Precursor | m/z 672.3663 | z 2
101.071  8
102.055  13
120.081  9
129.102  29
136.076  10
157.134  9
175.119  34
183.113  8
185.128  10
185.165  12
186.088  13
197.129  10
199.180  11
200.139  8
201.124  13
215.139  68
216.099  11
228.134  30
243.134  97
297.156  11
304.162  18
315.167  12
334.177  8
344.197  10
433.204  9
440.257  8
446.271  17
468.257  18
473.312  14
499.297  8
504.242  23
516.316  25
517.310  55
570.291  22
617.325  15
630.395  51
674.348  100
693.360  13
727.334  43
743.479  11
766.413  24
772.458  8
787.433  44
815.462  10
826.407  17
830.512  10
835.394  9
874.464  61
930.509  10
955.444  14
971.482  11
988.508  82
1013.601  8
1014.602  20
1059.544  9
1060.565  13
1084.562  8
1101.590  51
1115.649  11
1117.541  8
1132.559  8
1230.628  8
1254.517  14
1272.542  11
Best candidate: LEINSLGLAEER
Est. probability: 99%
Modified residues: none | Chemical formula: C57H98N16O21 | Theoretical neutral mass: 1342.7092 Da | Precursor error: +6.5 ppm | Bonds covered: 11 of 11 | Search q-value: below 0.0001 | Residues whose order the peaks leave open: none
Marked peaks: 175.119 y1, 304.162 y2, 433.204 y3, 504.242 y4, 617.325 y5, 674.348 y6, 787.433 y7, 874.464 y8, 988.508 y9, 1101.590 y10, 1230.628 y11, 243.134 b2, 971.482 y9-NH3, 1084.562 y10-NH3, 215.139 a2, 157.134 int(LA-CO), 183.113 int(SL-H2O), 185.128 int(LA), 200.139 int(IN-CO), 201.124 int(SL), 228.134 int(IN), 297.156 int(INS-H2O), 315.167 int(INS), 102.055 imm(E)

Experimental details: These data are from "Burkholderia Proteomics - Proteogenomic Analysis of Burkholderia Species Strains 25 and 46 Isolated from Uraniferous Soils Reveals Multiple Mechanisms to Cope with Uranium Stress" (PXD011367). This one is from Burkholderia sp. H5.7(2011). Conditions of this sample: strain: SRS-46; genome: SAMN08567954; material: cells; treatment: untreated (no uranium); dose: 0 µM uranium; time: 1 day; medium: 4 M medium with 0.04% yeast extract. Proteolytic enzyme: trypsin. MS/MS acquired on Q Exactive.